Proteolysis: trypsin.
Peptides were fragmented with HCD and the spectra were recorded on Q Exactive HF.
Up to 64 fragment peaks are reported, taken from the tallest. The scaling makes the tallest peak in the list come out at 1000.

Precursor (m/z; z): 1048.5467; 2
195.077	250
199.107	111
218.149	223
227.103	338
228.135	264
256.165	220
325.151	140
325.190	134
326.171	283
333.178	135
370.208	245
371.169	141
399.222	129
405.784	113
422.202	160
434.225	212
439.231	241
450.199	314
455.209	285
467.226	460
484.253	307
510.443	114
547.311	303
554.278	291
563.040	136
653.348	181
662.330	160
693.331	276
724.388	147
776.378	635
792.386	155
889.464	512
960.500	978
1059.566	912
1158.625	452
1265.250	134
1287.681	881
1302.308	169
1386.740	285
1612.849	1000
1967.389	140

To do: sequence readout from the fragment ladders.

For precursor m/z 1048.5467 and charge 2+: neutral mass 2095.079 Da.

y ladder, starting at 19.018 for water plus a proton, read from the C-terminus:
y2 218.149: +199.131 = a mass that would fit A + K
y3 333.178: +115.029 = D
y4 434.225: +101.047 = T
y5 547.311: +113.086 = L/I
y6 662.330: +115.019 = D
y7 776.378: +114.048 = N
y8 889.464: +113.086 = L/I
y9 960.500: +71.036 = A
y10 1059.566: +99.066 = V
y11 1158.625: +99.059 = V
y12 1287.681: +129.056 = E
y13 1386.740: +99.059 = V
y15 1612.849: +226.109 = a mass that would fit E + P
Intact peptide (MH+) less the final y ion: 483.24 = a gap, not read here

Starting from a proton (1.007), the b series reads from the N-terminus:
b(n) 256.165: +255.158 = a mass that would fit R + V
b(n) 370.208: +114.043 = N
b(n) 484.253: +114.045 = N

Putting the steps together: (255.158 Da)NN(226.109 Da)VEVVALNDLTD(199.131 Da). This is not a full sequence. Leu and Ile weigh the same, so both are written L.

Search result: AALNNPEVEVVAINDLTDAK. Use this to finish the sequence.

The gap of 255.158 is AAL, calculated 255.158.
The gap of 226.109 is PE, calculated 226.095.
The gap of 199.131 is AK, calculated 199.132.
Calculated mass 2095.080 Da; observed 2095.079 Da.

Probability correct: 0.99
Ion assignments: 1612.849 -> y15, 960.500 -> y9, 1059.566 -> y10, 1287.681 -> y12, 776.378 -> y7, 889.464 -> y8, 467.226 -> b5-NH3, 1158.625 -> y11, 227.103 -> int PE, 484.253 -> b5, 547.311 -> y5, 554.278 -> int PEVEV, 1386.740 -> y13, 326.171 -> int PEV, 693.331 -> b7-NH3, 228.135 -> int LN, 370.208 -> b4, 439.231 -> int LNNP, 218.149 -> y2, 256.165 -> b3, 434.225 -> y4, 653.348 -> int PEVEVV, 662.330 -> y6, 792.386 -> b8-NH3, 333.178 -> y3, 399.222 -> int EVVA, 199.107 -> int PE-CO